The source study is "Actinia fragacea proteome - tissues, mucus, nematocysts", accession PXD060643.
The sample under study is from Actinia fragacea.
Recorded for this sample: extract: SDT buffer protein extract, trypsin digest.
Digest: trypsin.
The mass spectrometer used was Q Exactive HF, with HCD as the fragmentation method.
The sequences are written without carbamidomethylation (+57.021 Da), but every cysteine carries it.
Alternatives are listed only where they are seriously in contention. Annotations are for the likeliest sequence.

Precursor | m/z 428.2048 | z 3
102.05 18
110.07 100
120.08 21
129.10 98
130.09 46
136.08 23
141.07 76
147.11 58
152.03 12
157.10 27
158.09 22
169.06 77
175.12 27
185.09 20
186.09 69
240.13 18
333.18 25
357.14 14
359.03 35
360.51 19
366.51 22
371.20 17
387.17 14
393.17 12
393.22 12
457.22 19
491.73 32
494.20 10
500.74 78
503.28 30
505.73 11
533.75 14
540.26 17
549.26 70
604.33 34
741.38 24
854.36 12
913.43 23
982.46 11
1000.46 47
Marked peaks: y1 +K 147.11, y3 +GE 333.18, y5 +GL 503.28, y6 +T 604.33, y7 +H 741.38, y7^2 371.20, y9 +GD 913.43, y9^2 457.22, y10 +S 1000.46, y10^2 500.74, y11^2 +P 549.26, y11^3 366.51, b2 +AN 186.09, y1-H2O 129.10, y1-NH3 130.09, y10-H2O 982.46, y10-H2O^2 491.73, y11-H2O^2 540.26, b2-NH3 169.06, a2 158.09, int. PS-CO 157.10, int. PS 185.09, int. PSGD 357.14, int. PSGDH 494.20, E immonium 102.05, H immonium 110.07
Possible identities: {"ANPSGDHTGLGEK": "high, 99%"}
Chemical formula: C52H83N17O21
Calculated monoisotopic mass: 1281.5949 Da
Explained intensity: 77%
Bonds covered: 8 of 12
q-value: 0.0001
Measured neutral mass: 1281.593 Da
Peptide ends: one end was not made by the enzyme
Stretches of unproven order: A1-N2, G5-D6, G9-L10, G11-E12